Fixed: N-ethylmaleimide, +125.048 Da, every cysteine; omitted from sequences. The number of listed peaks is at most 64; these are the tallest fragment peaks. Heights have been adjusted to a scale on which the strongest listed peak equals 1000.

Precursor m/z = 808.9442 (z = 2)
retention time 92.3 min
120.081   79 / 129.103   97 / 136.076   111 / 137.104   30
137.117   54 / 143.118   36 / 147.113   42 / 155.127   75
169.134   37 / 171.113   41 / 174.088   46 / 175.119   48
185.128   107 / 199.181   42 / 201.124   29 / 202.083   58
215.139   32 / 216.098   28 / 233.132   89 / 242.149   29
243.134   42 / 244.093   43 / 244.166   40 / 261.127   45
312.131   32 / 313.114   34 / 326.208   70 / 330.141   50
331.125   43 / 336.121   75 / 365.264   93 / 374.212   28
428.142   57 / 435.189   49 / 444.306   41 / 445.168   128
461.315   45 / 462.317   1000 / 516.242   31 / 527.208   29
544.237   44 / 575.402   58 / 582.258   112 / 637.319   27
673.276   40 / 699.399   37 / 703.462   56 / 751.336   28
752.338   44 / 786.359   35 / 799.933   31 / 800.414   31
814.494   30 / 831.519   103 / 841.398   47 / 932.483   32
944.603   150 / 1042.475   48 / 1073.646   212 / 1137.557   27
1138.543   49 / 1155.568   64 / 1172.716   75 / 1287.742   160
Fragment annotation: y1-H2O = 137.12; y1 = 155.13; a2 = 174.09; b2 = 202.08; int. EL-CO = 215.14; int. SQ = 216.10; int. LQ = 242.15; int. EL = 243.13; int. QD = 244.09; b3-H2O = 312.13; b3-NH3 = 313.11; b3 = 330.14; int. SQD = 331.13; y3 = 365.26; b4-NH3 = 428.14; y4-H2O = 444.31; b4 = 445.17; y4 = 462.32; a5 = 516.24; b5-NH3 = 527.21; b5 = 544.24; y5 = 575.40; b6 = 673.28; y12-H2O++ = 699.40; y6 = 703.46; b7 = 786.36; precursor-H2O++ = 799.93; y7-NH3 = 814.49; y7 = 831.52; y8 = 944.60; b9 = 1042.48; y9 = 1073.65; b10-H2O = 1137.56; b10-NH3 = 1138.54; b10 = 1155.57; y10 = 1172.72; y11 = 1287.74
Best candidate: NSQDVELQQLPPLK[+8.0142]
Est. probability: 0.99
Calculated monoisotopic mass: 1615.8661 Da
Matched intensity: 68%
Backbone bonds with an ion: 11 of 13
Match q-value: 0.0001
Source protein: Widerborst, isoform H (wdb, A0A6F7R657)
Observed mass: 1615.874 Da
Residues whose order the peaks leave open: N1-S2, P12-L13

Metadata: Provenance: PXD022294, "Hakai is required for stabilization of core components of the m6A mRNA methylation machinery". The origin of the sample is Drosophila melanogaster. Proteins were cut into peptides with trypsin. Recorded with HCD fragmentation (instrument: Q Exactive Plus).